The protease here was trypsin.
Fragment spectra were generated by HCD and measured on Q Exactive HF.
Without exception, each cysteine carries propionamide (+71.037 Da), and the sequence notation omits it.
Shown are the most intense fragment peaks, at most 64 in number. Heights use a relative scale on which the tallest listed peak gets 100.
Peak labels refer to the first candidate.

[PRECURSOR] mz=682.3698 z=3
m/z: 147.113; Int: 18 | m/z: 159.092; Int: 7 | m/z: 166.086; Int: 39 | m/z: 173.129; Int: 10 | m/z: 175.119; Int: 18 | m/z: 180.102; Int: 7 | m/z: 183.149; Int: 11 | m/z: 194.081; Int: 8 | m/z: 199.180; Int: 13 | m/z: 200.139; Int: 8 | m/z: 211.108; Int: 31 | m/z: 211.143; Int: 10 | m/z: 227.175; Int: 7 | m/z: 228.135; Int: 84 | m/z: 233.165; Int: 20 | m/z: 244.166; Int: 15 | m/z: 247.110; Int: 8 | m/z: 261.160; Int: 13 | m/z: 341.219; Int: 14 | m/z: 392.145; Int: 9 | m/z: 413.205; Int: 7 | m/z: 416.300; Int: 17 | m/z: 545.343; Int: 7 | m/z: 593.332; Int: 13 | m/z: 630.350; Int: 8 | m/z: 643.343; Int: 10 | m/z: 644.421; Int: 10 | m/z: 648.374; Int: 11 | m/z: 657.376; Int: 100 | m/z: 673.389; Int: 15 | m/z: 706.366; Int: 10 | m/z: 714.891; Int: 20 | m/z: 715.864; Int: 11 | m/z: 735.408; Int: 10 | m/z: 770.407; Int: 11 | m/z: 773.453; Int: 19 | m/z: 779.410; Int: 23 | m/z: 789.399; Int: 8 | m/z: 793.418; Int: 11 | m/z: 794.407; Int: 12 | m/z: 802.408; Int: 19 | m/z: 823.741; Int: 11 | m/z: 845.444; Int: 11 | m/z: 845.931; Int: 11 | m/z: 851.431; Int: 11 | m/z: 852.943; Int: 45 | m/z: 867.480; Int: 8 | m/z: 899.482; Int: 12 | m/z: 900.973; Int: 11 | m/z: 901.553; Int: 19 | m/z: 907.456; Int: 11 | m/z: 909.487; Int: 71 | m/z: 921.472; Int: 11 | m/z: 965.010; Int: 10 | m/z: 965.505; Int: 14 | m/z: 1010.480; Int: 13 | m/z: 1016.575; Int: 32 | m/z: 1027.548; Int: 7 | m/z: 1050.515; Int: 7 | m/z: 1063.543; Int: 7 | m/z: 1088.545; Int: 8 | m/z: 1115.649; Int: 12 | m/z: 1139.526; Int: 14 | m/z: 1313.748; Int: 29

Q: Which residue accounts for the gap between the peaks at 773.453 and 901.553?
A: gap=128.100; residue=lysine (K); residue mass=128.095

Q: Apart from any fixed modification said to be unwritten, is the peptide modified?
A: The answer is no.

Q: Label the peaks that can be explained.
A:
147.113	y1 +K
416.300	y3 +IR
545.343	y4 +E
773.453	y6 +EV
901.553	y7 +K
1016.575	y8 +D
1115.649	y9 +V
1313.748	y11 +PT
657.376	y11++
714.891	y12++ +D
779.410	y13++ +E
852.943	y14++ +F
909.487	y15++ +L
228.135	b2 +VQ
341.219	b3 +L
648.374	y11-H2O++
770.407	y13-H2O++
900.973	y15-NH3++
965.010	y16-NH3++
211.108	b2-NH3
200.139	a2
233.165	internal LF-CO
261.160	internal LF
392.145	internal FED
413.205	internal DPTV
965.505	y16-NH3++ 13C

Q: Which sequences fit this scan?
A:
* VQLFEDPTVDKEVEIRK - near certain

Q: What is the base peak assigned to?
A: At m/z 657.376: y11++, corresponding to the last 11 residues (PTVDKEVEIRK), charge 2+.

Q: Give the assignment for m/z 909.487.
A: m/z 909.487 represents y15++, namely the last 15 residues (LFEDPTVDKEVEIRK), charge 2+.

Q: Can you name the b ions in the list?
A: b2 and b3.

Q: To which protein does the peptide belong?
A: CDK-activating kinase assembly factor MAT1 (MNAT1, P51948), residues 60 to 76.